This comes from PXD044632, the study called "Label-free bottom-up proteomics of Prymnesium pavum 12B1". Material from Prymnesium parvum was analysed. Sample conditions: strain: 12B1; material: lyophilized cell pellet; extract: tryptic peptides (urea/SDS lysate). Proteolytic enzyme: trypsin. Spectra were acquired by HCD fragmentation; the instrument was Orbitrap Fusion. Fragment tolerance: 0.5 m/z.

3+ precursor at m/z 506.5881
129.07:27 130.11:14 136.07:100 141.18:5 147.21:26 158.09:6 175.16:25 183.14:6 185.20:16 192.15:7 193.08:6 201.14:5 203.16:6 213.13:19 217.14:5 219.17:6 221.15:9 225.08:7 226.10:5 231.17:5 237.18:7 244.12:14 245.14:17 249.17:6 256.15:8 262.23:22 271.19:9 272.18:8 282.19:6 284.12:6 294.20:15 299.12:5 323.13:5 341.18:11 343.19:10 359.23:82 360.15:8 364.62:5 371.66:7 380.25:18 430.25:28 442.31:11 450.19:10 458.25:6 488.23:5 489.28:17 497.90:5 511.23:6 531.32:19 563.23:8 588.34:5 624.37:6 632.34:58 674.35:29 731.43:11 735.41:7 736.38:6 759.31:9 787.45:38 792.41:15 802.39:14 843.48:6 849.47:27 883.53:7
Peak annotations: 147.21 = y1; 262.23 = y2; 359.23 = y3; 430.25 = y4; 531.32 = y5; 632.34 = y6; 731.43 = y7; 489.28 = b4; 674.35 = b6; 787.45 = b7; 129.07 = y1-H2O; 244.12 = y2-H2O; 341.18 = y3-H2O; 237.18 = a2; 245.14 = y2-NH3 or b4^2; 136.07 = immonium Y; 360.15 = y3 iso1
Sequence: YTSHGQLVTTAPDK [99%]
PTMs: none
Calculated monoisotopic mass: 1516.7522 Da
Error: -6.4 ppm
Matched intensity: 55%
Backbone bonds with an ion: 9 of 13
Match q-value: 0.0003
Protein match: YncI copper-binding domain-containing protein (AB1Y20_005146, A0AB34J3F4)
Species: Prymnesium parvum
Observed mass: 1516.742 Da
Stretches of unproven order: Y1-H4, G5-Q6